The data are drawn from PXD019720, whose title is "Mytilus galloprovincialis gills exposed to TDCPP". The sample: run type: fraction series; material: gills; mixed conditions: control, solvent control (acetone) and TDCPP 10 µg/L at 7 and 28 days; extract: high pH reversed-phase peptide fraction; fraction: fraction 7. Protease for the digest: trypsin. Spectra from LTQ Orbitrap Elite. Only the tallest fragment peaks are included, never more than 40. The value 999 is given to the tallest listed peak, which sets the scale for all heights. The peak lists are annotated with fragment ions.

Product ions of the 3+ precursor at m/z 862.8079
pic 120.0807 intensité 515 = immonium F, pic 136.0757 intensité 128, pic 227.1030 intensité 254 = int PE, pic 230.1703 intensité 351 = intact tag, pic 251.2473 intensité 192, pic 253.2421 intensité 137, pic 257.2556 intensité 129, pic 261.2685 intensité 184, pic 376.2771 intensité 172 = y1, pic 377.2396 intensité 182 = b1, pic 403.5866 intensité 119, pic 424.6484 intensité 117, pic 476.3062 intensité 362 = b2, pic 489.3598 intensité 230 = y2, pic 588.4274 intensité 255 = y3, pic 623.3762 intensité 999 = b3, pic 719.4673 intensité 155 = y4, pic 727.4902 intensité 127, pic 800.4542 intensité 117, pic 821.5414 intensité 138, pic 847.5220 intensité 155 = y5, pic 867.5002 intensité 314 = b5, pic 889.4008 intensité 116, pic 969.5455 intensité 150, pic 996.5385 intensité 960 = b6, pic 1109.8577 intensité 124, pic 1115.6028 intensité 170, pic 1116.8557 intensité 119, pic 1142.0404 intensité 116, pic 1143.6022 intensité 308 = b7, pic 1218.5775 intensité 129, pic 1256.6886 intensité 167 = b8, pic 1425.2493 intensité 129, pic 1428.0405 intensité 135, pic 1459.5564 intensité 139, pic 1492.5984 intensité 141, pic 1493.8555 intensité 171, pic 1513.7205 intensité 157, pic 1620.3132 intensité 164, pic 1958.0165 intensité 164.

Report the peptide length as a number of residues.
The peptide is 17 residues long.

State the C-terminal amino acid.
K = lysine.

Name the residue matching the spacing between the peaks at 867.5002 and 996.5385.
With a residue mass of 129.0426, glutamate (E) matches the gap of 129.0383.

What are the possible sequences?
[+229.1629]-FVFPFEFIPEEQQMVIK[+229.1629] [near certain, 99%]

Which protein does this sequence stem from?
C2 domain-containing protein (MGAL_10B067015, A0A8B6FZ76), residues 1232 to 1248.

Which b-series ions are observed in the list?
b1, b2, b3, b5, b6, b7 and b8.